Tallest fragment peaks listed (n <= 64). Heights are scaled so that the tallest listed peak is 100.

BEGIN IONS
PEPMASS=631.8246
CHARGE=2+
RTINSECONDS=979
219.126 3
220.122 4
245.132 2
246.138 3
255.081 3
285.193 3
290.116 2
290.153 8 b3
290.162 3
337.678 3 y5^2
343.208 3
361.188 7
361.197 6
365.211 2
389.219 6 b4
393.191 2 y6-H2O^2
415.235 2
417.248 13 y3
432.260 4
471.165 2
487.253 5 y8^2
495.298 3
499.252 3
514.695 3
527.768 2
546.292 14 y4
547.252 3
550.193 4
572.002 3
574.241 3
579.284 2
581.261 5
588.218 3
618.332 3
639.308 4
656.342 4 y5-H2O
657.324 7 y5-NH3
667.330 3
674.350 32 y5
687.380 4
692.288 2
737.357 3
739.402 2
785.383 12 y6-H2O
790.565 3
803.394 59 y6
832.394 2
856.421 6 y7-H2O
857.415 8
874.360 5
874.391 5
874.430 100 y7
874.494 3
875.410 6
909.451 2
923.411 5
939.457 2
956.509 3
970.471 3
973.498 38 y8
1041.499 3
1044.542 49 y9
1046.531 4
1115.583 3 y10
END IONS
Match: FAAVAEQEEIR (99%)
Molecular formula: C55H87N15O19
Calculated monoisotopic mass: 1261.6303 Da
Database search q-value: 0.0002

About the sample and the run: The digest was prepared with trypsin. Instrument = timsTOF Pro.